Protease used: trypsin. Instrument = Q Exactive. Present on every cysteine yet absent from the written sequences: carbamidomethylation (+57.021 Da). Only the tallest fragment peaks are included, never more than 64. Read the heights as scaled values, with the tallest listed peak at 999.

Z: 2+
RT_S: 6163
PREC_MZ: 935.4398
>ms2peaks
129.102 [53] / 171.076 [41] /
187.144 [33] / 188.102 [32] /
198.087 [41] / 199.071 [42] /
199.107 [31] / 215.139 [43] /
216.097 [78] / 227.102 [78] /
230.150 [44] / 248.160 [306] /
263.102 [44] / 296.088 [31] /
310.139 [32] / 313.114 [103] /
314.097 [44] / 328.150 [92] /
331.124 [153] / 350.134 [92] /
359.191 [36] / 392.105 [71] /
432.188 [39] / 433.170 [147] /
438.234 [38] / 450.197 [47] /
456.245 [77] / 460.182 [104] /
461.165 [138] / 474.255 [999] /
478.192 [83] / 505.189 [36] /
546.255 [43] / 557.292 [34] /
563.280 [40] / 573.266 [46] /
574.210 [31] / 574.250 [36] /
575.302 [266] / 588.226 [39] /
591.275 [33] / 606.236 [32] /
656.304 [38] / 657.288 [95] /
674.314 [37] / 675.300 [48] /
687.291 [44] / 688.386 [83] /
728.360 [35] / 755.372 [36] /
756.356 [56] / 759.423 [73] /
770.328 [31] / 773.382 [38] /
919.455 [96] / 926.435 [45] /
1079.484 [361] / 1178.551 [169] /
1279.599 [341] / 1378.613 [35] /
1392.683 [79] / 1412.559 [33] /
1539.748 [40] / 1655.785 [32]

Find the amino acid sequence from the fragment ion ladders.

The neutral mass is 1868.865 Da for the 2+ precursor at m/z 935.4398.

y series, C-terminal residue first, counted from water plus a proton (19.018):
y2 248.160: +229.142 = a gap, perhaps K + T
y4 474.255: +226.095 = a gap, perhaps E + P
y5 575.302: +101.047 = T
y6 688.386: +113.084 = L/I
y7 759.423: +71.037 = A
y8 919.455: +160.032 = C(+57.02)
y9 1079.484: +160.029 = C(+57.02)
y10 1178.551: +99.067 = V
y11 1279.599: +101.048 = T
y12 1392.683: +113.084 = L/I
y13 1539.748: +147.065 = F
From the last y ion to the whole peptide (MH+): 330.12 = an unread stretch

b ladder from the N-terminus, baseline proton = 1.007:
b2 216.097: +215.090 = a gap, perhaps N + T, or Q + S
b3 331.124: +115.027 = D
b4 478.192: +147.068 = F
b5 591.275: +113.083 = L/I

Sequence with mass gaps: (215.090 Da)DFLTVCCALT(226.095 Da)(229.142 Da). Mass does not tell L from I, so L stands for either.

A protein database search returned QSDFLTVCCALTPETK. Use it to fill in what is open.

The gap of 215.090 is QS, calculated 215.091.
The gap of 226.095 is PE, calculated 226.095.
The gap of 229.142 is TK, calculated 229.143.
The peptide's calculated mass is 1868.865 Da.

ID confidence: 0.99
Annotated peaks: 129.102 -> y1-H2O, 187.144 -> internal LT-CO, 188.102 -> a2, 198.087 -> b2-H2O, 199.071 -> b2-NH3, 199.107 -> internal TP, 215.139 -> internal LT, 216.097 -> b2, 227.102 -> internal PE, 230.150 -> y2-H2O, 248.160 -> y2, 263.102 -> internal DF, 310.139 -> internal TPE-H2O, 313.114 -> b3-H2O, 314.097 -> b3-NH3, 328.150 -> internal TPE, 331.124 -> b3, 350.134 -> internal SDF, 359.191 -> y3-H2O, 392.105 -> internal CCA, 450.197 -> a4, 456.245 -> y4-H2O, 460.182 -> b4-H2O, 461.165 -> b4-NH3, 474.255 -> y4, 478.192 -> b4, 505.189 -> internal CCAL, 557.292 -> y5-H2O, 563.280 -> a5, 573.266 -> b5-H2O, 574.250 -> b5-NH3, 575.302 -> y5, 591.275 -> b5, 674.314 -> b6-H2O, 675.300 -> b6-NH3, 688.386 -> y6, 759.423 -> y7, 773.382 -> b7-H2O, 919.455 -> y8, 926.435 -> parent-H2O++, 1079.484 -> y9, 1178.551 -> y10, 1279.599 -> y11, 1378.613 -> b12-H2O, 1392.683 -> y12, 1539.748 -> y13